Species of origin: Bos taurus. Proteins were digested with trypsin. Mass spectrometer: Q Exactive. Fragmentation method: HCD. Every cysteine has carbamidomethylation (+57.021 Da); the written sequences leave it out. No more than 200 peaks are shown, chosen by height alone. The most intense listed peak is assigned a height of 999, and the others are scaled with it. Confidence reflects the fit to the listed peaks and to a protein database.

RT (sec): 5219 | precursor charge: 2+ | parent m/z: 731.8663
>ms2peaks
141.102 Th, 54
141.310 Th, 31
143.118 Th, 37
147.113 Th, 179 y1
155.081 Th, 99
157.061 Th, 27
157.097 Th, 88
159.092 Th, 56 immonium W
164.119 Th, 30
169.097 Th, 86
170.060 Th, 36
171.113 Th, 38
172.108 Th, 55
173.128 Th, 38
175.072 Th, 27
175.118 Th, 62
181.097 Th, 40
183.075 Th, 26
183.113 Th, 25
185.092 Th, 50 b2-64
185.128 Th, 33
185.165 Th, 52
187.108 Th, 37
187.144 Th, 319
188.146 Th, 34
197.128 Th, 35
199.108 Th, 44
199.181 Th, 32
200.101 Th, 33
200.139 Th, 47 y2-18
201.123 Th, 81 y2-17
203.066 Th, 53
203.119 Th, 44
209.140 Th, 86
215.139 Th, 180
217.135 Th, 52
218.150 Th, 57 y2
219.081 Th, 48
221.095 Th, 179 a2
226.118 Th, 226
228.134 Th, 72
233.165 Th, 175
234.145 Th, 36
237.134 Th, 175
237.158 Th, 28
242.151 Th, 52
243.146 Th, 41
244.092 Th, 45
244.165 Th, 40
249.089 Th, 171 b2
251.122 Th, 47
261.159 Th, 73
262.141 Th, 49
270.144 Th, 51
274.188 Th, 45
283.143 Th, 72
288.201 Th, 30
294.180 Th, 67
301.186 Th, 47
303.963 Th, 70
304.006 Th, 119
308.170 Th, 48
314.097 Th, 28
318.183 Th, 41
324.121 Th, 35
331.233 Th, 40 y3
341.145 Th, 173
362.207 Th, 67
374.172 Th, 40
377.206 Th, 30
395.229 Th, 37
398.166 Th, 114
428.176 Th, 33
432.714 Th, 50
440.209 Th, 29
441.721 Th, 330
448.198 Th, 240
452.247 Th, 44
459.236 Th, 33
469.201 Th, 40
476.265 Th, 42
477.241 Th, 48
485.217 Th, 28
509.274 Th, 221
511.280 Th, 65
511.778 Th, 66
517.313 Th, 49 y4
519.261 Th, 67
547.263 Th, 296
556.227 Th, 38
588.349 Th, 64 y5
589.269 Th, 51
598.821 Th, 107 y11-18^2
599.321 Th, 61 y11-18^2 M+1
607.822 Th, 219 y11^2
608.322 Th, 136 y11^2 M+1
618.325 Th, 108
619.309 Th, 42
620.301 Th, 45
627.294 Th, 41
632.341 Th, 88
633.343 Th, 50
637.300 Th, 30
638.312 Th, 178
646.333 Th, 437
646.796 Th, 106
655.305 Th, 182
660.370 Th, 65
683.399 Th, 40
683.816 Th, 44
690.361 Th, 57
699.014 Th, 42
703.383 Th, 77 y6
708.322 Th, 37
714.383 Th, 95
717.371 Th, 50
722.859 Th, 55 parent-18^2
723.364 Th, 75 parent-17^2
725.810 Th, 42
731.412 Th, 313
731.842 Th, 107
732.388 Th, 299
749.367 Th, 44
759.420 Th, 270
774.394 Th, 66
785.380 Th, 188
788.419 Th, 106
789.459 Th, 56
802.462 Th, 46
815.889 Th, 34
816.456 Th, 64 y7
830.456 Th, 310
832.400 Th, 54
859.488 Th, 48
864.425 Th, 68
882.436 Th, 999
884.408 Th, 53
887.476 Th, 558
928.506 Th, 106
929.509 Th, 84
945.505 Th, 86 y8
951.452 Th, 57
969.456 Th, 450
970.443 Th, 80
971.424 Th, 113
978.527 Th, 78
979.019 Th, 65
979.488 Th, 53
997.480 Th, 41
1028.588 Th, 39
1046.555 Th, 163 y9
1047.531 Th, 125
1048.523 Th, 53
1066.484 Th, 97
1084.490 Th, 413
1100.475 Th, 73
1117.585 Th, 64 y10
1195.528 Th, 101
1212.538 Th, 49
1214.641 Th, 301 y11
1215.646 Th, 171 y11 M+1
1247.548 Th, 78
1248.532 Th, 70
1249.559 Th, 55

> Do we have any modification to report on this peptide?
Yes, specifically oxidation on M1.

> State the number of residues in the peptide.
The peptide has 13 residues.

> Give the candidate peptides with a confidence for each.
M[Oxidation]TPATELDAWLAK
ID confidence: 0.99
Probable second peptide in the scan: YFHVVIAGPQDSPFEGGTFK, charge 3, m/z 732.70; its peaks: y2 294.18, y3 395.23, b3 448.20, y4 452.25, y5 509.27, b4 547.26, y6 638.31, b5 646.33, b6 759.42, y7 785.38, b7 830.46, y8 882.44, b8 887.48, y10 1084.49